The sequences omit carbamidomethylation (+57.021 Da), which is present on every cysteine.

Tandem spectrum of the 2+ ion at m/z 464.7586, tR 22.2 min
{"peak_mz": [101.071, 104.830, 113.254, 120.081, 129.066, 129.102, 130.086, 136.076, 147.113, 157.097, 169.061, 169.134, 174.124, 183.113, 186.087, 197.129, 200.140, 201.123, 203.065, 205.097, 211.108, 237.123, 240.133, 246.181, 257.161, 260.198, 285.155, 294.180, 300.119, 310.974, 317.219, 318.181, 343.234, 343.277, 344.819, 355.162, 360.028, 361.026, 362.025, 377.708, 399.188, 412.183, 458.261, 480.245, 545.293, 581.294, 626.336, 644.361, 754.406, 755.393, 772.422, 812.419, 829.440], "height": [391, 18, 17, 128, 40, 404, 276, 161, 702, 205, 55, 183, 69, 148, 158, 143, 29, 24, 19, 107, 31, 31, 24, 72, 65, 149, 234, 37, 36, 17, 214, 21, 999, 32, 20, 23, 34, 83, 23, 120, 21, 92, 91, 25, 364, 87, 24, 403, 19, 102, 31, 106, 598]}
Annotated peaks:
y1	147.113
y2	246.181
y3	343.234
y4	458.261
y5	545.293
y6	644.361
y7	772.422
y8	829.440
b2	157.097
b3	285.155
y1-NH3	130.086
y7-H2O	754.406
y7-NH3	755.393
y7-H2O++	377.708
y8-NH3	812.419
a2	129.102
a3	257.161
internal PV-CO	169.134
internal GQ	186.087
internal PV	197.129
internal SD	203.065
internal SDP	300.119
internal VSDP	399.188
Imm-Q	101.071
Peptide call: VGQVSDPVK
Confidence: confident, 99%
Not ruled out: none close
Modifications: none
Molecular formula: C40H69N11O14
Explained intensity: 77%
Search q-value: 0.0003
Protein: Foldase protein PrsA (prsA, A0AAP7NCD6)
Protein positions: 203-211
Organism: Bacillus amyloliquefaciens
Measured neutral mass: 927.503 Da

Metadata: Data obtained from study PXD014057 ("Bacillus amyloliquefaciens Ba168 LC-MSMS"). Taxon: Bacillus amyloliquefaciens. Recorded for this sample: strain: Ba168 (CGMCC 6462); material: culture supernatant proteins; medium: inorganic nitrogen medium (glucose, ammonium sulfate); time: 72 h; extract: ammonium sulfate precipitate, tryptic digest. Peptides were generated by digestion with trypsin. Acquired on Q Exactive.